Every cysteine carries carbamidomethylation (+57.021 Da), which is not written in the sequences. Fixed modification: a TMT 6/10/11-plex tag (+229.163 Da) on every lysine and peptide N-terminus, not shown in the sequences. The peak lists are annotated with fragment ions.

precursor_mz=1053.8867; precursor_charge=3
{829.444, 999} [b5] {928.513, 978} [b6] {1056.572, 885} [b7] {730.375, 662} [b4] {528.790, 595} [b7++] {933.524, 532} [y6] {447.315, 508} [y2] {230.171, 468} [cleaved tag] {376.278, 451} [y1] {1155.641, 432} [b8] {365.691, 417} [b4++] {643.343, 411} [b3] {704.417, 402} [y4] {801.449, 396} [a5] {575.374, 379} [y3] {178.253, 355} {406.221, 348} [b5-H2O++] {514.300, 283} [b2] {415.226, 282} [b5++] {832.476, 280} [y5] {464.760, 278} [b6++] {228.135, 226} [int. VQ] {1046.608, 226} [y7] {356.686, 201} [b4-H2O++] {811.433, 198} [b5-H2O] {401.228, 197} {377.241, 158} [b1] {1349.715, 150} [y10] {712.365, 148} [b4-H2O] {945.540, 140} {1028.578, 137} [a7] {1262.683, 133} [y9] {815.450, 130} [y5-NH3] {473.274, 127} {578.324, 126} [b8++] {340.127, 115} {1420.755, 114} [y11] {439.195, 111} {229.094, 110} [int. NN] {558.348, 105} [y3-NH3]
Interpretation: FHESVVQVQNNVEASSEITQEQAK (almost certain, 99%)
Intensity explained: 92%
Backbone bonds with an ion: 18 of 23
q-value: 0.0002
Protein match: Methyl-accepting chemotaxis sensory transducer (Dhaf_4636, B8FXN6)
Position in protein: 310-333
Measured neutral mass: 3158.638 Da

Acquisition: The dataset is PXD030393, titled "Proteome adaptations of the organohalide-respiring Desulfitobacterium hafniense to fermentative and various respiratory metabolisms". Origin (species): Desulfitobacterium hafniense DCB-2. Conditions of this sample: strain: DCB-2; material: cells; extract: OFF-Gel peptide fraction; fraction: 02. The protease here was trypsin. Instrument = Orbitrap Fusion Lumos; fragmentation = HCD.